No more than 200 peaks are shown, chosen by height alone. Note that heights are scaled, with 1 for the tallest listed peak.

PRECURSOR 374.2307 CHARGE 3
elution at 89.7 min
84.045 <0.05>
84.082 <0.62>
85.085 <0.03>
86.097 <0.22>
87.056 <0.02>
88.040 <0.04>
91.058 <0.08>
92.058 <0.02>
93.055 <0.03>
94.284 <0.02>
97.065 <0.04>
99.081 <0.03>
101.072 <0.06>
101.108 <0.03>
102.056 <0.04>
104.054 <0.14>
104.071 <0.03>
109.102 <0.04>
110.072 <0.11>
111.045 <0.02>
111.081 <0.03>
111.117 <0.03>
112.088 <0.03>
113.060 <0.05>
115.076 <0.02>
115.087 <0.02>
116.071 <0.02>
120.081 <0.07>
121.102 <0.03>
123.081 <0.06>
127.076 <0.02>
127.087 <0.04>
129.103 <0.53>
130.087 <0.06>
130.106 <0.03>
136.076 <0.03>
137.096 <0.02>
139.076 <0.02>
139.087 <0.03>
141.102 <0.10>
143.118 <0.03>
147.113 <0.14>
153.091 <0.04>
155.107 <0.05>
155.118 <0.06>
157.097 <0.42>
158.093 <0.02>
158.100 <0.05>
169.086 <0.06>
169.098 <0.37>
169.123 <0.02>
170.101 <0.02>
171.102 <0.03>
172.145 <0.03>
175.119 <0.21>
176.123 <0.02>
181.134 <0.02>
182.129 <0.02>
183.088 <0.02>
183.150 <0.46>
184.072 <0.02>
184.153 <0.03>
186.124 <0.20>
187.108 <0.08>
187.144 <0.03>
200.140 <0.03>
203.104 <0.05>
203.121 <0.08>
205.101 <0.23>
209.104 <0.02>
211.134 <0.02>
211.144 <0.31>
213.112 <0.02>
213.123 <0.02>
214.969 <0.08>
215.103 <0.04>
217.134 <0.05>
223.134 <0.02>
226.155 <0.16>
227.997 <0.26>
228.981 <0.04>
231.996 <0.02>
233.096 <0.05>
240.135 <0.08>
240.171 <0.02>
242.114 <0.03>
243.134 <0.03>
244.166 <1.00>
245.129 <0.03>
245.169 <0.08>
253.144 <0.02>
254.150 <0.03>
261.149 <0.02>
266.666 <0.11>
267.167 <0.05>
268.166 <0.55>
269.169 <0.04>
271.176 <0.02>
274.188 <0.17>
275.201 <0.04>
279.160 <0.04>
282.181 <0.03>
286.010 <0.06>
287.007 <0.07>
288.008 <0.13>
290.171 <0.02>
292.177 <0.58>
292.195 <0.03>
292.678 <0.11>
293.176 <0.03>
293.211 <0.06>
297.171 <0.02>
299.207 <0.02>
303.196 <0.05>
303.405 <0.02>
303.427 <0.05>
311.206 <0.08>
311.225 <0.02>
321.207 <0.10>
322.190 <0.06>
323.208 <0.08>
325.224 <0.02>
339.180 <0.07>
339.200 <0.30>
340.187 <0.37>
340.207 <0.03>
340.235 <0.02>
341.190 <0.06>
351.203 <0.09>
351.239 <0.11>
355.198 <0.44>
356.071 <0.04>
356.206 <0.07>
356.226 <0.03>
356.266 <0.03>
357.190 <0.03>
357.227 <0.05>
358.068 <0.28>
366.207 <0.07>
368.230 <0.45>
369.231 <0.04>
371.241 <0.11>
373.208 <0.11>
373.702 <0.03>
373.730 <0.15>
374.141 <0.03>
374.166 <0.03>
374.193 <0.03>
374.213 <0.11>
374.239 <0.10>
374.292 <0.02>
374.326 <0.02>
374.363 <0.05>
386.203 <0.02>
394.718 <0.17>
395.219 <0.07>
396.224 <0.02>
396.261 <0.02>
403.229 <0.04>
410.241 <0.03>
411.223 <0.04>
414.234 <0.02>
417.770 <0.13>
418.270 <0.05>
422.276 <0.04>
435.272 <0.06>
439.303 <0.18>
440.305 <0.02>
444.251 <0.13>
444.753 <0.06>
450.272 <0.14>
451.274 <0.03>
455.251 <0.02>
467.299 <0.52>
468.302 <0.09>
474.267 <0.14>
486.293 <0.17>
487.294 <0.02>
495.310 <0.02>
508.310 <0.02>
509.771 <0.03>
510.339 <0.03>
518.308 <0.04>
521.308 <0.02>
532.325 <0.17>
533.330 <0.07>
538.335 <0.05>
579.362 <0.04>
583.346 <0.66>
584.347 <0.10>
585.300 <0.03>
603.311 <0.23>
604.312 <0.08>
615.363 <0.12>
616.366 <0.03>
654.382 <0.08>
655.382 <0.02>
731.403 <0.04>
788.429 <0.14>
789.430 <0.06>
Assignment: KAPAVAPIEPK 99%
PTMs: none
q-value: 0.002
Species: Candidatus Nitrospira
Precursor neutral mass: 1119.670 Da
Order not shown by the fragments: K1-A2, P3-A4
Marked peaks: 244.166 -> y2, 583.346 -> y5, 84.082 -> imm K-17, 292.177 -> y5(2+), 268.166 -> internal-PAV, 129.103 -> y1-18, 467.299 -> b5, 368.230 -> b4, 355.198 -> y3-18, 340.187 -> internal-PIE, 339.200 -> internal-APAV, 86.097 -> imm L/I, 439.303 -> a5, 486.293 -> y4, 226.155 -> y2-18, 450.272 -> b5-17, 147.113 -> y1, 292.678 -> y5(2+) iso1, 584.347 -> y5 iso1, 351.203 -> b4-17, 468.302 -> b5 iso1, 240.135 -> internal-APA, 654.382 -> y6, 187.108 -> y3(2+), 245.169 -> y2 iso1, 341.190 -> internal-PIE iso1, 130.087 -> y1-17, 84.045 -> imm E-18, 538.335 -> b6, 369.231 -> b4 iso1, 269.169 -> internal-PAV iso1, 411.223 -> internal-APIE, 102.056 -> imm E, 200.140 -> b2, 130.106 -> y1-18 iso1, 451.274 -> b5-17 iso1, 85.085 -> imm K-17 iso1, 282.181 -> internal-API, 510.339 -> a6, 101.108 -> a1, 172.145 -> a2, 340.207 -> internal-APAV iso1, 521.308 -> b6-17, 340.235 -> a4, 440.305 -> a5 iso1, 487.294 -> y4 iso1, 182.129 -> b2-18, 655.382 -> y6 iso1

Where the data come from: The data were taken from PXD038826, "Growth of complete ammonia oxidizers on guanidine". The material is from Candidatus Nitrospira inopinata. Protein digestion was performed with trypsin. Instrument and fragmentation method: Q Exactive HF, HCD.